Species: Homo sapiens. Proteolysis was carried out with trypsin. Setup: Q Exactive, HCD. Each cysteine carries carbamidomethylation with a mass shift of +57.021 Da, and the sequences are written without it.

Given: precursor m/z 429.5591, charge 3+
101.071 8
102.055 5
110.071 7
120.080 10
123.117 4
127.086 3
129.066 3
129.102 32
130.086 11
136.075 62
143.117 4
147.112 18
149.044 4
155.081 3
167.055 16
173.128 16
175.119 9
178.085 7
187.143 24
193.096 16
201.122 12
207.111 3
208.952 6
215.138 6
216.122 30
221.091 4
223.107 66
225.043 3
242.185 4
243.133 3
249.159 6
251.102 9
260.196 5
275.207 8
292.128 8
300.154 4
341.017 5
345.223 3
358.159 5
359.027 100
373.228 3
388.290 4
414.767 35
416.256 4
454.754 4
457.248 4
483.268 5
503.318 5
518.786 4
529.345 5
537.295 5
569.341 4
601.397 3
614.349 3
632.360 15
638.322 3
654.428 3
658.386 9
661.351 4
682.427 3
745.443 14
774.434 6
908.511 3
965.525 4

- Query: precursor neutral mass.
  The calculation (m/z − 1.00728) × 3 returns 1285.655 Da.

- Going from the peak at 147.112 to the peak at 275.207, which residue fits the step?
  Subtraction gives 128.095, which matches the residue mass of lysine (K) (128.095).

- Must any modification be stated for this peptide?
  No reportable modification.

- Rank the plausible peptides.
  SYAGYIEDLKK
Posterior probability: 0.99

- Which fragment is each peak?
  223.107 = a2; 136.075 = Y immonium; 129.102 = y1-H2O; 147.112 = y1; 632.360 = y5; 745.443 = y6; 130.086 = y1-NH3; 251.102 = b2; 292.128 = internal YAG; 275.207 = y2; 503.318 = y4; 358.159 = internal IED; 483.268 = y8 2+; 102.055 = E immonium; 965.525 = y8; 518.786 = y9 2+; 388.290 = y3; 454.754 = y7 2+; 614.349 = y5-H2O; 908.511 = y7; 373.228 = y6 2+

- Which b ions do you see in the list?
  b2.

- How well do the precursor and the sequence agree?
  Referenced to the computed m/z of 429.5591, the error is 0.0 ppm.

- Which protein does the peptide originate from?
  Sodium/potassium-transporting ATPase subunit beta-3 (ATP1B3, P54709), residues 102 to 112.